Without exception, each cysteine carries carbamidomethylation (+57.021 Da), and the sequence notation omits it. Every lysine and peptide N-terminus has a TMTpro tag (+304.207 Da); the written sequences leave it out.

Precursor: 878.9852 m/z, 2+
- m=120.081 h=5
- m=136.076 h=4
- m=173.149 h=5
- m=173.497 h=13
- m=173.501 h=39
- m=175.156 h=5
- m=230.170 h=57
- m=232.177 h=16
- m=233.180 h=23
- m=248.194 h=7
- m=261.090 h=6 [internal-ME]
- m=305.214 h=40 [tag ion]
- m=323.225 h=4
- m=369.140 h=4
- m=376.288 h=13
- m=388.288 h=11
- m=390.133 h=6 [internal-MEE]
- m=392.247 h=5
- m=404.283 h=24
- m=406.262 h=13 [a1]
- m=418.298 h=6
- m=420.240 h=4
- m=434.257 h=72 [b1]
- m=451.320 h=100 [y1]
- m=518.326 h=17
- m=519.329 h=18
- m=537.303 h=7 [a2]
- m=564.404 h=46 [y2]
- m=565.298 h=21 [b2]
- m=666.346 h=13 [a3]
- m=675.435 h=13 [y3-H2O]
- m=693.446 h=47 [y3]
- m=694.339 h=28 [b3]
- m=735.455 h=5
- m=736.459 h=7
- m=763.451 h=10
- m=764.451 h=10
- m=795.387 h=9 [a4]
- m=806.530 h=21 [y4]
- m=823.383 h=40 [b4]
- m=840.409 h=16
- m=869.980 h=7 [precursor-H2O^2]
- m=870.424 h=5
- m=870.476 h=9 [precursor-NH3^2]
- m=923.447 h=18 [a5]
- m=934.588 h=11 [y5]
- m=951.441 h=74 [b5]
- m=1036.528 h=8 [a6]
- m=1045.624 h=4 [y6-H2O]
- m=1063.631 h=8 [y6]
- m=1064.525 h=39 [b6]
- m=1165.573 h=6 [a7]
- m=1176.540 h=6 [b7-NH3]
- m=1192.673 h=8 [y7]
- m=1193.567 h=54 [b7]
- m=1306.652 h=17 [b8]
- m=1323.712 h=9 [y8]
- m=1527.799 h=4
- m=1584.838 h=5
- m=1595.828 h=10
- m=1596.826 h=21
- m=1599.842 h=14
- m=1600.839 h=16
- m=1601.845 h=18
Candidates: {"EMEEQIEIK": 0.99}
Formula: C64[13C]14H131N13[15N]4O25S
Precursor error: -0.9 ppm
Bond coverage: 8 of 8
Protein match: Ecotropic viral integration site 5-like (Evi5l, A0A0G2K1A4)
Position in protein: 379-387
Precursor neutral mass: 1755.956 Da
Order not fixed by the main ion series: none

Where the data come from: Taxon: Rattus norvegicus. The sample: material: whole brain. The proteins were cleaved with trypsin. These are HCD spectra acquired on Orbitrap Fusion.